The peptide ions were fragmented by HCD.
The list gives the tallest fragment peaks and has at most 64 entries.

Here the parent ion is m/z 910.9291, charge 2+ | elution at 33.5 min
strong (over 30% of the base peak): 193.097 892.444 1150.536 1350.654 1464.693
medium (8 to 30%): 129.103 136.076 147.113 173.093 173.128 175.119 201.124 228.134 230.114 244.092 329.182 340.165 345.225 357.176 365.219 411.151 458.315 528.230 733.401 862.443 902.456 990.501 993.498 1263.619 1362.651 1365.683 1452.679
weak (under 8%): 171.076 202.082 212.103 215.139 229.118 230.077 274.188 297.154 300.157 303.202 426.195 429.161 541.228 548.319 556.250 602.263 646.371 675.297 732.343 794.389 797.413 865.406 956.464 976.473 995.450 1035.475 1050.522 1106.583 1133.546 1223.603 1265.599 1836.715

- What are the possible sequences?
  GADINSIC(cam)QESGMLAVR
How sure: highly likely

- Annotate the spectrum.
  175.119 (y1); 244.092 (b3); 274.188 (y2); 300.157 (internal ADI); 329.182 (a4); 345.225 (y3); 357.176 (b4); 541.228 (b6-NH3); 646.371 (y6); 733.401 (y7); 862.443 (y8); 990.501 (y9); 1150.536 (y10); 1263.619 (y11); 1350.654 (y12); 1464.693 (y13)

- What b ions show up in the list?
  b3 and b4.

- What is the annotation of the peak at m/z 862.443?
  The annotation at m/z 862.443 is y8, which stands for the last 8 residues (ESGMLAVR), charge 1+.

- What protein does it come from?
  26S proteasome regulatory subunit 6B (PSMC4, P43686), residues 372 to 388.

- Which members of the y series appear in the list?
  y1, y2, y3, y6, y7, y8, y9, y10, y11, y12 and y13.